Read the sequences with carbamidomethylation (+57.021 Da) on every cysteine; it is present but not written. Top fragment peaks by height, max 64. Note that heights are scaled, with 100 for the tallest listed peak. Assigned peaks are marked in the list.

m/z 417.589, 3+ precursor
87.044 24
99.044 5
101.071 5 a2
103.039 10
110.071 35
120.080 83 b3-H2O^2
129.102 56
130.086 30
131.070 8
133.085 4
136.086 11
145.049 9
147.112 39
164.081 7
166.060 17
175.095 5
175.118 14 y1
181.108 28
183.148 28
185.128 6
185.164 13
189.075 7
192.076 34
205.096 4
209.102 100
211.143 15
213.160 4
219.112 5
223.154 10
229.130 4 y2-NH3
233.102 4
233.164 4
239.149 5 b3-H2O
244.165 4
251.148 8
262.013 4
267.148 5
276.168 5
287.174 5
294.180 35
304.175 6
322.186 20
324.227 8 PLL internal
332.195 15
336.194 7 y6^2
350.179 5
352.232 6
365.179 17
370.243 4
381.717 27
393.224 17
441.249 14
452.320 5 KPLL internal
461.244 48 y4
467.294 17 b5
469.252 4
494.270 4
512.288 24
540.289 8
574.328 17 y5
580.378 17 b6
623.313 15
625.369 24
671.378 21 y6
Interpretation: GAKPLLPISQAR [90%]
Formula: C56H99N17O15 | Explained intensity: 24% | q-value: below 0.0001 | From protein: Methionine synthase (metH, A0A0K2GCU2) | Species: Nitrospira moscoviensis

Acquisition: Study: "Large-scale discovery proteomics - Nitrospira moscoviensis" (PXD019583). Sample from Nitrospira moscoviensis. Peptides were generated by digestion with trypsin. Instrument | Q Exactive.